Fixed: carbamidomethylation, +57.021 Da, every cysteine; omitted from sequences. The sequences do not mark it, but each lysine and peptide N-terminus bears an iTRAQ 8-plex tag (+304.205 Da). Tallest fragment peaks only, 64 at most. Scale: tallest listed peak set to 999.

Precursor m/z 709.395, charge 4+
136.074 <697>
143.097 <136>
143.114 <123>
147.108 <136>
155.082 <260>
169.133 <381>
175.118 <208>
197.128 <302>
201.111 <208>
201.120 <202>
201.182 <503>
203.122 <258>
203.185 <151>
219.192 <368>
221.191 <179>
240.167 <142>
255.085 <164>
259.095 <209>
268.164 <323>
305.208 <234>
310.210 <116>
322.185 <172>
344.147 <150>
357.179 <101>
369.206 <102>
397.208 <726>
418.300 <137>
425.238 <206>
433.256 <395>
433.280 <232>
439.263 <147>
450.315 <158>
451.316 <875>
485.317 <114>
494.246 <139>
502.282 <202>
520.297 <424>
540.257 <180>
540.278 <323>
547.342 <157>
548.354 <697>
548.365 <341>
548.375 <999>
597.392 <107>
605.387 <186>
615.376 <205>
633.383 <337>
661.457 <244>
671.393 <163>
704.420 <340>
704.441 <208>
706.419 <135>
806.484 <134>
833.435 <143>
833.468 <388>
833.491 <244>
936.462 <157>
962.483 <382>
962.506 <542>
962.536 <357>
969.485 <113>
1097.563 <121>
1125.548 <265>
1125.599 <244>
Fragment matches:
451.316 y1+ +K
548.375 y2+ +P
661.457 y3+ +L
433.280 b1+ +Q
520.297 b2+ +S
633.383 b3+ +I
704.420 b4+ +A
833.468 b5+ +E
962.506 b6+ +E
615.376 b3-H2O+
605.387 a3+
268.164 int PGL
310.210 int PVL
397.208 int PGLE
425.238 int PVLD
136.074 Imm-Y
Top hit: QSIAEEYPGLEPVLDDILPK (90%)
PTMs: only the fixed ones
Calculated monoisotopic mass: 2833.5575 Da
Explained intensity: 40%
Bonds covered: 9 of 19
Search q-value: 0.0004
Observed mass: 2833.551 Da
Order not shown by the fragments: Y7-I17

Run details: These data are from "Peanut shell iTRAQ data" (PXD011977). The sample under study is from Arachis hypogaea. Experimental condition: run type: fraction series; material: shell; extract: high-pH reversed-phase peptide fraction; itraq channels: mixed treatment conditions. Peptides were generated by digestion with trypsin. The data come from TripleTOF 5600.